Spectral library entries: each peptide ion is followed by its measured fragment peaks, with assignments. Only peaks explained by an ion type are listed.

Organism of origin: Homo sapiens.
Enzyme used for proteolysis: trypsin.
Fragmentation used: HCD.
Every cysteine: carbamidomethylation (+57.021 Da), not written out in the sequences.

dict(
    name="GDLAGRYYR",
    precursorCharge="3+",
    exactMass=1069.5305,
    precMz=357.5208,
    mz=[112.088,136.077,145.062,157.109,157.135,158.094,173.057,175.120,185.130,285.169,286.142,338.184,384.696,393.210,441.242,449.752,498.260,501.248,507.270,640.326,697.345,768.383],
    intensity=[1.7,1.3,7.9,1.0,3.7,2.6,8.3,9.3,1.4,1.6,1.1,3.3,5.0,100.0,3.7,74.3,6.0,8.3,4.9,1.1,11.6,8.1],
    ann=["Imm-R-17","Imm-Y","a2","y1-18","LA-28 internal","y1-17","b2","y1","LA internal","AGR internal","b3","y2","y6-17(2+)","y6(2+)","y7-17(2+)","y7(2+)","y8-18(2+)","y3","y8(2+)","y4-17","y5-17","y6-17"]
)
Certainty: confident

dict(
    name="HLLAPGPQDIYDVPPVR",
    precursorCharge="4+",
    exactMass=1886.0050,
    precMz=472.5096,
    mz=[110.072,136.076,169.133,175.119,197.127,201.123,223.156,226.120,229.118,234.650,251.150,277.154,279.097,341.145,346.223,354.213,364.232,371.240,380.192,392.181,407.734,435.271,450.285,451.265,454.226,456.733,465.245,468.292,495.220,567.362,589.347,682.386,732.318,814.451,845.454,929.485,1042.553],
    intensity=[15.8,33.8,2.8,14.3,4.3,8.7,8.5,2.4,2.3,54.2,15.5,1.6,10.4,13.9,8.2,2.8,12.1,46.2,2.4,2.1,2.7,50.9,2.7,6.1,1.9,2.2,14.1,100.0,24.4,10.6,22.8,7.1,2.3,2.6,2.8,21.2,2.8],
    ann=["Imm-H","Imm-Y","VP-28 internal","y1","VP internal","DI-28 internal","a2","PQ internal","DI internal","y4(2+)","b2","IY internal","YD internal","PQD internal","b3-18","y3-17","b3","y3","PGPQ internal","DIY internal","b8(2+)","b4","y4-18","y4-17","PQDI internal","b9-17(2+)","b9(2+)","y4","PGPQD internal","y5","b6","y6","PQDIYD internal","b8","y7","b9","b10"]
)
Certainty: confident

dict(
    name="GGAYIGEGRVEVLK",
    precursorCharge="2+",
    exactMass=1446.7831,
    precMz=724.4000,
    mz=[102.055,129.102,130.086,136.076,147.113,186.087,242.186,260.197,321.155,349.150,359.265,550.327,631.853,800.497,861.422,929.543,968.550,969.543,986.562,1061.535,1089.531,1099.646,1160.603,1188.600,1262.709,1273.691,1301.688],
    intensity=[4.4,66.5,23.0,100.0,34.4,21.2,3.5,12.4,34.6,20.5,4.2,4.7,3.2,14.9,3.3,5.9,5.2,7.2,62.2,4.8,21.5,23.4,4.4,11.8,3.7,7.7,5.9],
    ann=["Imm-E","y1-18","y1-17","Imm-Y","y1","b3","y2-18","y2","a4","b4","y3","y10(2+)","y11(2+)","y7","b9","y8","y9-18","y9-17","y9","a11","b11","y10","a12","b12","y11","a13","b13"]
)
Certainty: confident